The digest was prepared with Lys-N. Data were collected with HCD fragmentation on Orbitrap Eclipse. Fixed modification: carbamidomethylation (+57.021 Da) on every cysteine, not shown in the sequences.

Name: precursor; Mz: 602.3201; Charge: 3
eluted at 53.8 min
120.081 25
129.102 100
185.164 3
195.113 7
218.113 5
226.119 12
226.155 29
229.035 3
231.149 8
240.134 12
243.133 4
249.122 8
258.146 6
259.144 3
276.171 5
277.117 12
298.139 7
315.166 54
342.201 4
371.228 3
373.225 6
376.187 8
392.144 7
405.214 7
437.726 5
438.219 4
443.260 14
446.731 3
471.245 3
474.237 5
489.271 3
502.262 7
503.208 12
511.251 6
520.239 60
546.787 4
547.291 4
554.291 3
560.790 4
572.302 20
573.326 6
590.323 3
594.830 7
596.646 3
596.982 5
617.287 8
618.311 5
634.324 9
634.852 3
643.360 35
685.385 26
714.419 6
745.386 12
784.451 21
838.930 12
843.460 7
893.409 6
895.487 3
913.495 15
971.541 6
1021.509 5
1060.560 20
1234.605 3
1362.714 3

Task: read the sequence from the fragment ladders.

In neutral form, the 3+ precursor at m/z 602.3201 has a mass of 1803.938 Da.

The y ions, taken from the C-terminus, build up from water plus a proton (19.018):
y2 218.113: +199.095 = a gap that fits A + Q (order open)
y3 315.166: +97.053 = P
y4 443.260: +128.094 = K
y5 572.302: +129.042 = E
y6 685.385: +113.083 = L/I
y7 784.451: +99.066 = V
y8 913.495: +129.044 = E
y9 1060.560: +147.065 = F
From the end of the y ladder to the whole peptide (MH+): 744.39 = a stretch that the mass alone does not identify

In the b series, reading runs from the N-terminus and begins at a proton (1.007):
b2 276.171: +275.164 = a gap that fits F + K (order open)
b3 405.214: +129.043 = E
b4 520.239: +115.025 = D
b5 617.287: +97.048 = P
b6 745.386: +128.099 = K
b8 1021.509: +276.123 = a gap that fits E + F (order open)

So far the sequence reads [275.164 Da]EDPKFEVLEKP[199.095 Da], with masses in place of the unread parts. L is written for L/I.

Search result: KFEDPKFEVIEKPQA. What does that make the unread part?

KF weighs 275.163, for the gap of 275.164.
QA weighs 199.096, for the gap of 199.095.
Peptide mass: 1803.941 Da (calculated).

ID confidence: 99%
Peak assignments: 218.113 -> y2 | 315.166 -> y3 | 443.260 -> y4 | 572.302 -> y5 | 685.385 -> y6 | 784.451 -> y7 | 913.495 -> y8 | 1060.560 -> y9 | 594.830 -> y10++ | 643.360 -> y11++ | 838.930 -> y14++ | 276.171 -> b2 | 405.214 -> b3 | 520.239 -> b4 | 617.287 -> b5 | 745.386 -> b6 | 446.731 -> b7++ | 1021.509 -> b8 | 511.251 -> b8++ | 560.790 -> b9++ | 298.139 -> y3-NH3 | 554.291 -> y5-H2O | 895.487 -> y8-H2O | 634.852 -> y11-NH3++ | 259.144 -> b2-NH3 | 503.208 -> b4-NH3 | 437.726 -> b7-H2O++ | 438.219 -> b7-NH3++ | 596.646 -> p-NH3+++ | 226.119 -> internal-PQ | 226.155 -> internal-PK | 240.134 -> internal-EK-H2O | 243.133 -> internal-IE | 249.122 -> internal-FE-CO | 258.146 -> internal-EK | 277.117 -> internal-FE | 342.201 -> internal-EVI | 371.228 -> internal-IEK | 373.225 -> internal-PKF | 376.187 -> internal-FEV | 392.144 -> internal-FED | 471.245 -> internal-EVIE | 489.271 -> internal-FEVI | 502.262 -> internal-PKFE | 714.419 -> internal-PKFEVI | 120.081 -> imm F | 596.982 -> p-NH3+++ isotope